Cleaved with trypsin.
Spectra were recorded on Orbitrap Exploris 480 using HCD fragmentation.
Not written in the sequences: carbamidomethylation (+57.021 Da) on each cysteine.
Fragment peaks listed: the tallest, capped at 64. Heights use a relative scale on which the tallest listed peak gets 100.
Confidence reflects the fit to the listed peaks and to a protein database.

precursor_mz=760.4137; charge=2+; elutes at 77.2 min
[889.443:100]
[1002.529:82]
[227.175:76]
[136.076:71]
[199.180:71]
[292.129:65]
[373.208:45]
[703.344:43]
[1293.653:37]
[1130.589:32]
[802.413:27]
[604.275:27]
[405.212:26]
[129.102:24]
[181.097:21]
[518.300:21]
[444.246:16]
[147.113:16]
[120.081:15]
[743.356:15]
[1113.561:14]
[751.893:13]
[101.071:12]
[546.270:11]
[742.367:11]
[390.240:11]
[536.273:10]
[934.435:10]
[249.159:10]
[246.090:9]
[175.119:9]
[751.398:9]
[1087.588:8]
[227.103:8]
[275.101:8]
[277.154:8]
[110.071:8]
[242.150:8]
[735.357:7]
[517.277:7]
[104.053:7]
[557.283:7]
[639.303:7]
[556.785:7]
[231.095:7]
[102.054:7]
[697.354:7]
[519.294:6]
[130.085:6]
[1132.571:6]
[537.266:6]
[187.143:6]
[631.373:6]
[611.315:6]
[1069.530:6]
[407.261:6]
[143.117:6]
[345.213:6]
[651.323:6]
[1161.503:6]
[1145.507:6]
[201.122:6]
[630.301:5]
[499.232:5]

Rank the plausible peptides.
ILYQLSVVCAPEK [0.99]

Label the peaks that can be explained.
101.071 imm(Q) | 102.054 imm(E) | 129.102 y1-18 | 130.085 y1-17 | 136.076 imm(Y) | 147.113 y1 | 199.180 a2 | 201.122 int. LS | 227.103 int. PE | 227.175 b2 | 242.150 int. QL | 249.159 int. LY-28 | 277.154 int. LY | 292.129 int. YQ | 373.208 y3 | 390.240 b3 | 405.212 int. LYQ | 444.246 y4 | 518.300 b4 | 557.283 y10-17^2+ | 604.275 y5 | 703.344 y6 | 751.893 parent-17^2+ | 802.413 y7 | 889.443 y8 | 1002.529 y9 | 1113.561 y10-17 | 1130.589 y10 | 1293.653 y11